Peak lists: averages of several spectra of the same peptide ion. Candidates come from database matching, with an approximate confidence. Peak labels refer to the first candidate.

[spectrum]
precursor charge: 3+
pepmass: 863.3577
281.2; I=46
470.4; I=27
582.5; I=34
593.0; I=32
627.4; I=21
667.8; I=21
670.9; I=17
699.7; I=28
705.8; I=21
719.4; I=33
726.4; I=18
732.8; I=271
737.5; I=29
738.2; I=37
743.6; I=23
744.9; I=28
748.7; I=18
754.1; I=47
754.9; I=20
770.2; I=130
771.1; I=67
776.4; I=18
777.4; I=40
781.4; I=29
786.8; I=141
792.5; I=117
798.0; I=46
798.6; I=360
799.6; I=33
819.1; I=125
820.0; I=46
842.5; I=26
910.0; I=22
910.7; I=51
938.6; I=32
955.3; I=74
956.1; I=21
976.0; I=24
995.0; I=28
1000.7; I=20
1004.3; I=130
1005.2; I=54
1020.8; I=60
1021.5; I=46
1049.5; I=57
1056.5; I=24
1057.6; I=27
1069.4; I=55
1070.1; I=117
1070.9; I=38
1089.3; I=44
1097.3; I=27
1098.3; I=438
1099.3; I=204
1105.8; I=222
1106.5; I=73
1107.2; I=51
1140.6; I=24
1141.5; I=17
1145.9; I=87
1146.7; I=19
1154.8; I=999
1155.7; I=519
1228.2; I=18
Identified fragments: 1154.8 b19++; 1098.3 b18++; 1105.8 b19-H3PO4++; 786.8 b20-H3PO4+++; 1004.3 b16++; 770.2 y7; 819.1 b20+++; 1145.9 b19-NH3++ or b19-H2O++; 771.1 y7 13C; 1020.8 b17-H3PO4++; 1069.4 b17++; 281.2 y2; 938.6 b15++
Match: (me2)-K(me2)KVEEVK(ac)DES(ph)S(ph)DDAGMMGLFD
Confidence: more likely than not, 65%
Close rivals: (me2)-K(me2)K(ac)VEEVKDES(ph)S(ph)DDAGMMGLFD, less likely, 35%
Positional isomers that this scan does not fully resolve.
Protein match: Large ribosomal subunit protein P2x (RPP2C, Q9LH85)
Residues: 95-115

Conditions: Sample source (organism): Arabidopsis thaliana. Fragmentation method: CID. The fragment scans are low resolution (about ±0.5 m/z).